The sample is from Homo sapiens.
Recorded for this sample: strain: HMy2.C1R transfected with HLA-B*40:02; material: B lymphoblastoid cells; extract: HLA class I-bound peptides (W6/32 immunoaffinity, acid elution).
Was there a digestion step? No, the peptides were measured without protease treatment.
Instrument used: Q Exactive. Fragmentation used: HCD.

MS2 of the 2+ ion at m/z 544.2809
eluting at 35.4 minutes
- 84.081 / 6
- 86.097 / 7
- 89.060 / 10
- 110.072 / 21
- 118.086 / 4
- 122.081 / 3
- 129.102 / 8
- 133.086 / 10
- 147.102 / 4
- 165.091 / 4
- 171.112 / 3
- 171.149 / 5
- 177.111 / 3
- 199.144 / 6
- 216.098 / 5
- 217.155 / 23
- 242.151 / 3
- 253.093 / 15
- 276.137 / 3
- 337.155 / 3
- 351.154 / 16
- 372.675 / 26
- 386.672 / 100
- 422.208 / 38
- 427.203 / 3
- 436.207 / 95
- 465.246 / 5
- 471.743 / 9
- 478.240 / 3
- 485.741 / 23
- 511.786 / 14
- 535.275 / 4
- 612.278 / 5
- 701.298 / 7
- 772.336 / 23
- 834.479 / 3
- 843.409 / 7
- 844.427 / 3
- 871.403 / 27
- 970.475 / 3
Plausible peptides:
  YERDHAVVV (0.99)
Modified residues: none; Formula: C48H74N14O15; Precursor error: +1.3 ppm; Bonds covered: 4 of 8; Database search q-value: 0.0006; Neutral mass: 1086.547 Da
Peak assignments: {"immonium H": 110.072, "y1": 118.086, "internal AV": 171.112, "y2-H2O": 199.144, "y2": 217.155, "internal DH": 253.093, "b5^2+": 351.154, "b6^2+": 386.672, "b7-H2O^2+": 427.203, "b7^2+": 436.207, "b8^2+": 485.741, "precursor-H2O^2+": 535.275, "b5": 701.298, "b6": 772.336, "a7": 843.409, "b7": 871.403, "b8": 970.475}